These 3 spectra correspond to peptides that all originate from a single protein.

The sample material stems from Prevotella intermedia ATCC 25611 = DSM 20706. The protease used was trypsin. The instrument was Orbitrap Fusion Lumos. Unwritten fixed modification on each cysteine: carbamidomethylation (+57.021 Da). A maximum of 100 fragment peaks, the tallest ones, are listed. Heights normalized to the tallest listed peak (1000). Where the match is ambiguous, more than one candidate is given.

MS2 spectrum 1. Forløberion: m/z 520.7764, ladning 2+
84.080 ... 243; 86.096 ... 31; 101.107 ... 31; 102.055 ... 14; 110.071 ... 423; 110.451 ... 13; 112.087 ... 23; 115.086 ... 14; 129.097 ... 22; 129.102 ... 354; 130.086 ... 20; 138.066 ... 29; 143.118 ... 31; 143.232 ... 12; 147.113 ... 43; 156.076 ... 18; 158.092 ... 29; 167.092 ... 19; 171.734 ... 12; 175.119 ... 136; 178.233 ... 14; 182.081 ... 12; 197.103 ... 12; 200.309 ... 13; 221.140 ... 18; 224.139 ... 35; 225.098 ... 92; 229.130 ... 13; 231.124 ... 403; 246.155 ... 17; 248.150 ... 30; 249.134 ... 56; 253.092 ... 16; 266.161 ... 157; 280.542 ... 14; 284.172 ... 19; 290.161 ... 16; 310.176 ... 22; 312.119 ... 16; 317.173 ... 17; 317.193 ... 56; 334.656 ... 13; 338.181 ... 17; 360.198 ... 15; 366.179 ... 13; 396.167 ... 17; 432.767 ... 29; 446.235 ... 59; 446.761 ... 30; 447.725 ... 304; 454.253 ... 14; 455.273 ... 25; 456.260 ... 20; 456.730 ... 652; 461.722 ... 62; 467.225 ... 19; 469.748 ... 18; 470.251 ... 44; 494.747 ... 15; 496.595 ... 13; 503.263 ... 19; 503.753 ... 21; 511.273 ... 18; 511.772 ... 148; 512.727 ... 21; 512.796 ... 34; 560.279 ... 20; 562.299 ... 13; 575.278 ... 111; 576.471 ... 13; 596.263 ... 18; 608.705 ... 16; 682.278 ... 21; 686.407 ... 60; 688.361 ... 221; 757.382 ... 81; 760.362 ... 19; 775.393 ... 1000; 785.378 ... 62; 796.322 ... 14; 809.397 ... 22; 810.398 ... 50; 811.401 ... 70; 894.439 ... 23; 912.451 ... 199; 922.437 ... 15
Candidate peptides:
* KHSLEEAAR (confidence 99%)
Fragment ions:
- K-NH3 immonium, 84.080
- L/I immonium, 86.096
- a1, 101.107
- E immonium, 102.055
- H immonium, 110.071
- R-NH3 immonium, 112.087
- y1-NH3, 158.092
- y1, 175.119
- internal-HS-CO, 197.103
- internal-HS, 225.098
- y2-NH3, 229.130
- y2, 246.155
- b2-H2O, 248.150
- b2-NH3, 249.134
- b2, 266.161
- y3, 317.193
- internal-HSL, 338.181
- y4, 446.235
- y8-H2O++, 447.725
- y8++, 456.730
- internal-HSLE, 467.225
- precursor-H2O++, 511.772
- y5, 575.278
- y6, 688.361
- y7-H2O, 757.382
- y7, 775.393
- y8-H2O, 894.439
- y8, 912.451

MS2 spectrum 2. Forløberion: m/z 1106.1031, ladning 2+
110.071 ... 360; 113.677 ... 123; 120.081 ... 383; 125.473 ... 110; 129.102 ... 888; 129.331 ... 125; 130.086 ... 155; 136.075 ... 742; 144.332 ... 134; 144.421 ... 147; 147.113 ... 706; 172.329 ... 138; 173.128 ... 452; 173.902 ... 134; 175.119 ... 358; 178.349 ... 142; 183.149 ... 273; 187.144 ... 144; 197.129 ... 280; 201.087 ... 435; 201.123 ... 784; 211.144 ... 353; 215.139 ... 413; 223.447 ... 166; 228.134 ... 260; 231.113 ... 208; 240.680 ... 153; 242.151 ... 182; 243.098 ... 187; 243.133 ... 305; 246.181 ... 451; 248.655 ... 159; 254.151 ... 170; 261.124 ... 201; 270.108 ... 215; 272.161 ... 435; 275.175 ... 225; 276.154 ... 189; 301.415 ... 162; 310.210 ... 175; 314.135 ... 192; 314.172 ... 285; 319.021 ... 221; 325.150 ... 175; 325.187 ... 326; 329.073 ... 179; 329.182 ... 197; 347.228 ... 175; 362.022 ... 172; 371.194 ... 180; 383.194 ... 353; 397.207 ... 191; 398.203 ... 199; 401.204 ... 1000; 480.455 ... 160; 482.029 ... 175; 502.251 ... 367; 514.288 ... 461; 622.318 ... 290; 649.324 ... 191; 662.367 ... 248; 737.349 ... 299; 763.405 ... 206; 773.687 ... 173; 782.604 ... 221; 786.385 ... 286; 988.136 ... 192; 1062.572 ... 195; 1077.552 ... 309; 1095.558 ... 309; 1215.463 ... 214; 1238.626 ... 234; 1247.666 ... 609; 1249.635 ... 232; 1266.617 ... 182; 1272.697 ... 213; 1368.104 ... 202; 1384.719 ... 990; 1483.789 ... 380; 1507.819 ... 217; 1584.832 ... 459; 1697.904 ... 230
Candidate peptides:
* SIAEIITVHGLINLDFNDVK (confidence 99%)
Fragment ions:
- H immonium, 110.071
- F immonium, 120.081
- y1-H2O, 129.102
- y1-NH3, 130.086
- y1, 147.113
- a2, 173.128
- b2, 201.123
- y2, 246.181
- b3-H2O, 254.151
- b3, 272.161
- internal-IAE, 314.172
- b4-H2O, 383.194
- b4, 401.204
- b5, 514.288
- y5, 622.318
- y6, 737.349
- y19++, 1062.572
- y9, 1077.552
- y11, 1247.666
- y12, 1384.719
- y13, 1483.789
- y14, 1584.832
- y15, 1697.904

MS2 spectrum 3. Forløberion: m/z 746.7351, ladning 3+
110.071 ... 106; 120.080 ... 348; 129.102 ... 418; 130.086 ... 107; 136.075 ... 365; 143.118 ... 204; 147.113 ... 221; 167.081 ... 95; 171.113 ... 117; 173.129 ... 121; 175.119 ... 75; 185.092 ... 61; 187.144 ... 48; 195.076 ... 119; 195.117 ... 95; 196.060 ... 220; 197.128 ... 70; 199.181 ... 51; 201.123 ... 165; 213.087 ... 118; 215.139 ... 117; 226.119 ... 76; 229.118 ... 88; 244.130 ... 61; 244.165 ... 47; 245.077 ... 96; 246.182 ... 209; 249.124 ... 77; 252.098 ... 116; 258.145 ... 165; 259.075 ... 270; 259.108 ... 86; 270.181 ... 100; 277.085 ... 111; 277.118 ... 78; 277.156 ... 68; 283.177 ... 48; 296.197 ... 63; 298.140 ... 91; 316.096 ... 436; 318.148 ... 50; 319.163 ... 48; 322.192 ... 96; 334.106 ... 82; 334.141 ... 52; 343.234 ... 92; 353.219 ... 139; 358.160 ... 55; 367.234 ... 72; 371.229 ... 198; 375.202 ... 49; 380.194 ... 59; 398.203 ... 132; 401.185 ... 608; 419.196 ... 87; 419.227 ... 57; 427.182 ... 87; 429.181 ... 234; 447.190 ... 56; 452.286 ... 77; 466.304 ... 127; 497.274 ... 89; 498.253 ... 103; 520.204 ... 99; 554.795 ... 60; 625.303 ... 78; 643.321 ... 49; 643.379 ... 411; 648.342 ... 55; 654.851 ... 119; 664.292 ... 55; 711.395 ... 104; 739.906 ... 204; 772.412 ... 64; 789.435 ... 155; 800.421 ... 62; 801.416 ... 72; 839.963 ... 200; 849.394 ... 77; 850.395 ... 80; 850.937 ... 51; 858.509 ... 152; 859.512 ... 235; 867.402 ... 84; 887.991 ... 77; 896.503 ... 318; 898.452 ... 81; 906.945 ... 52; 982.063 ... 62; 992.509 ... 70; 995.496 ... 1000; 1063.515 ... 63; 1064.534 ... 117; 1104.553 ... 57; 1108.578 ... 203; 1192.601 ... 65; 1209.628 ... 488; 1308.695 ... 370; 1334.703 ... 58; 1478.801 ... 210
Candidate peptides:
* EM(+15.99)GILTVGIVTIPFRFEGDK (confidence 99%)
Fragment ions:
- F immonium, 120.080
- y1-H2O, 129.102
- y1-NH3, 130.086
- internal-GI-CO, 143.118
- y1, 147.113
- internal-GI, 171.113
- internal-TV-CO, 173.129
- internal-LT-CO, 187.144
- internal-LT-H2O, 197.128
- internal-TV, 201.123
- b2-CH4SO, 213.087
- internal-LT, 215.139
- y2-H2O, 244.130
- internal-FE-CO, 249.124
- internal-TVG, 258.145
- b2-H2O, 259.075
- internal-FE-H2O, 259.108
- internal-VGI, 270.181
- b2, 277.085
- internal-FE, 277.118
- y5++, 298.140
- b3-H2O, 316.096
- internal-M(+15.99)GI, 318.148
- y3, 319.163
- b3, 334.106
- internal-FEG, 334.141
- internal-LTVG, 371.229
- a4, 419.196
- b4-H2O, 429.181
- b4, 447.190
- y8++, 498.253
- y9++, 554.795
- y11++, 654.851
- y12++, 711.395
- y13++, 739.906
- y14++, 789.435
- y15++, 839.963
- y16-NH3++, 887.991
- y16++, 896.503
- y7, 898.452
- y8, 995.496
- y9, 1108.578
- y10-NH3, 1192.601
- y10, 1209.628
- y11, 1308.695
- y13, 1478.801

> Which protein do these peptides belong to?
Cell division protein FtsZ (ftsZ, A0A1P8JI24).

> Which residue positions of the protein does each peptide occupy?
EMGILTVGIVTIPFRFEGDK (129-148), SIAEIITVHGLINLDFNDVK (201-220), KHSLEEAAR (340-348).

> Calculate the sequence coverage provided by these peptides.
The protein has 436 residues and they cover 49 of them (11%).